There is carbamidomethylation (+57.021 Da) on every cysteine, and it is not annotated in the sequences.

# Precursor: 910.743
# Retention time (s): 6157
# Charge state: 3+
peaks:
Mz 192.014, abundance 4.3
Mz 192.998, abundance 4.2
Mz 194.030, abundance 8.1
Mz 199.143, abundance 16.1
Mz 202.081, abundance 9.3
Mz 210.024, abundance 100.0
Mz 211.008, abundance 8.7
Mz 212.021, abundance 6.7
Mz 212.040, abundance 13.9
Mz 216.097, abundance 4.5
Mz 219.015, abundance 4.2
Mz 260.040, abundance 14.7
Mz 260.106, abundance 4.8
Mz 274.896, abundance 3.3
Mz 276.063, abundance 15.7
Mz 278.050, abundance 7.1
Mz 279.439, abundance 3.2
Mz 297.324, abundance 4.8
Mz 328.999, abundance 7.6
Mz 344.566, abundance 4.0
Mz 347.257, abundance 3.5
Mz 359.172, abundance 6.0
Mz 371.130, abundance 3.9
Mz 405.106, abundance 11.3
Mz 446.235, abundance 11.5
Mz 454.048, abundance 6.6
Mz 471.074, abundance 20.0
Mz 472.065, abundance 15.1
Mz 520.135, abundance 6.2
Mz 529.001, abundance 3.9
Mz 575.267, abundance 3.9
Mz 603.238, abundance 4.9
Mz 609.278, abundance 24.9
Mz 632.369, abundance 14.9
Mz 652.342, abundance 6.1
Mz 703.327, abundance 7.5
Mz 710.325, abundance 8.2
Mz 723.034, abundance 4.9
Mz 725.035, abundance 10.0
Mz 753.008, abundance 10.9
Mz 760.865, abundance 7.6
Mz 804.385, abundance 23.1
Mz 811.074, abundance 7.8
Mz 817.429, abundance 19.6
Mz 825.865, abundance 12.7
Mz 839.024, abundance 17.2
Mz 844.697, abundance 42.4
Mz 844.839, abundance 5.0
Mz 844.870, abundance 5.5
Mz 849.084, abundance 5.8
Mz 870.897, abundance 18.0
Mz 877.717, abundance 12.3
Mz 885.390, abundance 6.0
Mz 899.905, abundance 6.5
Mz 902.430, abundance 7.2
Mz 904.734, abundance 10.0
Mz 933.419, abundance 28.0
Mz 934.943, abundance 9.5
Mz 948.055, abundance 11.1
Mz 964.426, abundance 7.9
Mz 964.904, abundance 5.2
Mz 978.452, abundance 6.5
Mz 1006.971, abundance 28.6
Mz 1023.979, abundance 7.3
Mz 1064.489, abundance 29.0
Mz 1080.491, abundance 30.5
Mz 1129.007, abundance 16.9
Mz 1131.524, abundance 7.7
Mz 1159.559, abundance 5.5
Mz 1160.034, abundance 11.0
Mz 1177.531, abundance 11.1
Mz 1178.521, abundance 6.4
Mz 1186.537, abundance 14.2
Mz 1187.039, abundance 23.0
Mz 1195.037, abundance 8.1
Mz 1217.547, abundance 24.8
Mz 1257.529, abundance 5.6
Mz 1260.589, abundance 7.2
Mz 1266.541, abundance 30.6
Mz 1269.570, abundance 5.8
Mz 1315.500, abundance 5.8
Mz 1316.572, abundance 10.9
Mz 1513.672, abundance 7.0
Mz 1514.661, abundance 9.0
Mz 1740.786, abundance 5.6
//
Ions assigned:
  199.143 b2
  260.106 int VC
  276.063 int CD
  359.172 b3
  405.106 int CDE
  446.235 y4
  520.135 int CDEN[+0.9840]
  575.267 y5
  603.238 b5
  609.278 y10++
  703.327 y6
  760.865 y13++
  804.385 y7
  825.865 b15++
  844.697 y22+++
  870.897 y15++
  877.717 y23+++
  904.734 precursor-H2O+++
  933.419 y8
  934.943 y16++
  978.452 y17++
  1006.971 y18++
  1064.489 y19++
  1080.491 y9
  1129.007 y20++
  1177.531 y21-H2O++
  1178.521 b21++
  1186.537 y21++
  1187.039 y21++ isotope
  1217.547 y10
  1257.529 y22-H2O++
  1266.541 y22++
  1269.570 b23-H2O++
  1513.672 b14
  1740.786 y15
Possible peptides: {"VVCDEN[+0.9840]GSKGYGFVHFETQEAAER": 0.99}
Modifications: deamidation on N6 | Elemental formula: C117H172N32O42S | Observed mass: 2729.207 Da

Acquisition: Species listed for the study: Homo sapiens and Mus musculus. For digestion, trypsin was used. The experiment used Q Exactive as its mass spectrometer.